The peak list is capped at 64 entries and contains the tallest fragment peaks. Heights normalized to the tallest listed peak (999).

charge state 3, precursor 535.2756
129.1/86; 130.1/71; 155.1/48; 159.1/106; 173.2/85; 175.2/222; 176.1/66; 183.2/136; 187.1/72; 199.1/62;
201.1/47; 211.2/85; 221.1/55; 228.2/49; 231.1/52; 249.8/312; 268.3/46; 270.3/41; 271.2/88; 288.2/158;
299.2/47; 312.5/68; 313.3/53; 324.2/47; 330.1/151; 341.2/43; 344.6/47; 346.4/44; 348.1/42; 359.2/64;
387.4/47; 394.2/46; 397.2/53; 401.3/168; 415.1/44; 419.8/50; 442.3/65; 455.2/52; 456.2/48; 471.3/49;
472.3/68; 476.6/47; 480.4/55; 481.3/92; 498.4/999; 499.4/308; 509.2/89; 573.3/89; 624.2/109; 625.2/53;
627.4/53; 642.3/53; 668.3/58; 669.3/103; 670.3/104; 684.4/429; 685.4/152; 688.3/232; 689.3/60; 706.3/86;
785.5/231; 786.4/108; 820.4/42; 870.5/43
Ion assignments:
175.2	y1 +R
288.2	y2 +I
401.3	y3 +L
498.4	y4 +P
249.8	y4^2
627.4	y5 +E
684.4	y6 +G
785.5	y7 +T
201.1	b2 +EA
348.1	b3 +M[+15.9949]
706.3	b6 +KDD
271.2	y2-17
481.3	y4-17
183.2	b2-18
330.1	b3-18
573.3	b5-18
688.3	b6-18
173.2	a2
499.4	y4 iso1
685.4	y6 iso1
786.4	y7 iso1
Best candidate: EAM[+15.9949]KDDITGEPLIR
Match confidence: almost certain
Not ruled out: none found
Share of listed intensity explained: 62% | Protein match: Adenylate kinase 2, mitochondrial (Ak2, P29410) | Protein's organism: Rattus norvegicus | Residues the ladder does not order: E1-A2, K4-D6

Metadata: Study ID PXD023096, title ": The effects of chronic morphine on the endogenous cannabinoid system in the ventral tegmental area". The sample originates from Rattus norvegicus. Conditions of this sample: strain: Sprague Dawley; material: ventral tegmental area tissue; extract: RIPA lysate, SDS-PAGE in-gel trypsin digest. Instrument for these spectra: Orbitrap Fusion Lumos. Fragment m/z values are accurate only to about 0.5.